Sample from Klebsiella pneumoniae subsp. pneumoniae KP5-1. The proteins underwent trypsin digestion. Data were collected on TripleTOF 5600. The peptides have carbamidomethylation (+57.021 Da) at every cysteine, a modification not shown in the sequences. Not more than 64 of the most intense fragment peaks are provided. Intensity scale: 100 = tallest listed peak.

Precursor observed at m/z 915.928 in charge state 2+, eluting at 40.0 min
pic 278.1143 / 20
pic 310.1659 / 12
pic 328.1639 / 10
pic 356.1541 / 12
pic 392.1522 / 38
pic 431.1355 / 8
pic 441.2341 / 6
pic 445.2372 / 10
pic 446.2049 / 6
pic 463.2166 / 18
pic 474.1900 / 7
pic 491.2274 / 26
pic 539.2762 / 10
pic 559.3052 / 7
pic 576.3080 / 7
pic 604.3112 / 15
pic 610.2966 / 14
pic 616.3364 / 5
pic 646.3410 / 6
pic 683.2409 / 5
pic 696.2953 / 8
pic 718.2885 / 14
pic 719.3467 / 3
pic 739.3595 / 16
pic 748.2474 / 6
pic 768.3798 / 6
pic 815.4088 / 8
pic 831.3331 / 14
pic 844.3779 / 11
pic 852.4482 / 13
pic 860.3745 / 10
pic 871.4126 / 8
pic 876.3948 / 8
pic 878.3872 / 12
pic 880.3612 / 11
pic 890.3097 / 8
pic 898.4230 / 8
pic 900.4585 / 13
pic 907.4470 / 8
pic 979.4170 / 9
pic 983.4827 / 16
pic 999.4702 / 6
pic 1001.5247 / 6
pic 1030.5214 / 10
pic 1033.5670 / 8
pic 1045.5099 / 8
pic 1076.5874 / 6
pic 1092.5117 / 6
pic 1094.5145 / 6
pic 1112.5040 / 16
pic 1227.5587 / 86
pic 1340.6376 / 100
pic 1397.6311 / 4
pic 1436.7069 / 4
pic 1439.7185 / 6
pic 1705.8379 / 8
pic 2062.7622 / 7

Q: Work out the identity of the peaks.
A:
* 278.1143 = b2
* 310.1659 = y2
* 328.1639 = internal NNV
* 392.1522 = b3
* 474.1900 = b4-17
* 491.2274 = b4
* 539.2762 = y5
* 576.3080 = a5
* 604.3112 = b5
* 610.2966 = y6
* 719.3467 = b6
* 739.3595 = y7
* 768.3798 = y14-18^2
* 831.3331 = b7-17
* 852.4482 = y8
* 907.4470 = precursor-17^2
* 979.4170 = b8
* 983.4827 = y9
* 1092.5117 = b9
* 1094.5145 = y10-18
* 1112.5040 = y10
* 1227.5587 = y11
* 1340.6376 = y12
* 1439.7185 = y13

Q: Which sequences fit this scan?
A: YNNVIDEMLEAGTAYK
Estimated probability: 0.99

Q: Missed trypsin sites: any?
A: There are none.

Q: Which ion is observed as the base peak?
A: The peak at m/z 1340.6376 belongs to y12, i.e. the last 12 residues (IDEMLEAGTAYK), charge 1+.

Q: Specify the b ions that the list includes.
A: b2, b3, b4, b5, b6, b8 and b9.